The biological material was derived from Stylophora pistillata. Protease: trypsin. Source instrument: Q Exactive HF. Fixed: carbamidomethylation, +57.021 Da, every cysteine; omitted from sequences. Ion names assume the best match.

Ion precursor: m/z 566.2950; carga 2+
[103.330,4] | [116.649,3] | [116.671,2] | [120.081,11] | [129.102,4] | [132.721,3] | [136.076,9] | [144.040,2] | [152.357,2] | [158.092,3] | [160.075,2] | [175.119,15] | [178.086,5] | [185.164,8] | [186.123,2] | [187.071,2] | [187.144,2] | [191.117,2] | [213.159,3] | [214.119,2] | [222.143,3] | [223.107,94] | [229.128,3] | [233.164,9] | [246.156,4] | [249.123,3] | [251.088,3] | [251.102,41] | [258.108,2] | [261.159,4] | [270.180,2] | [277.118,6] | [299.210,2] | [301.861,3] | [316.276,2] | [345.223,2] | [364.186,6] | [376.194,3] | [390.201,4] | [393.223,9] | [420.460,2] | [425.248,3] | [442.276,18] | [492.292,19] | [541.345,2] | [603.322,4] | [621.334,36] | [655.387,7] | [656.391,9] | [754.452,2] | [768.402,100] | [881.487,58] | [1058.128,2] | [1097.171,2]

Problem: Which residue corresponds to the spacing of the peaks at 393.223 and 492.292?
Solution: Gap of 99.069 observed, consistent with residue mass 99.068 for valine (V).

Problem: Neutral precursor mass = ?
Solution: 1130.575 Da, obtained as 2 × (m/z − 1.00728).

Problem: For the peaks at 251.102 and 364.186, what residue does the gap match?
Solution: The gap amounts to 113.084; the matching residue is leucine or isoleucine (L/I) at residue mass 113.084.

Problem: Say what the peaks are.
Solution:
mz,ion
175.12,y1 +R
246.16,y2 +A
393.22,y3 +F
492.29,y4 +V
621.33,y5 +E
768.40,y6 +F
881.49,y7 +I
251.10,b2 +SY
364.19,b3 +I
158.09,y1-17
229.13,y2-17
376.19,y3-17
603.32,y5-18
223.11,a2
233.16,internal IF-28
249.12,internal FE-28
261.16,internal IF
277.12,internal FE
390.20,internal IFE
120.08,immonium F
136.08,immonium Y

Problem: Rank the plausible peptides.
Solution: SYIFEVFAR, confident, 99%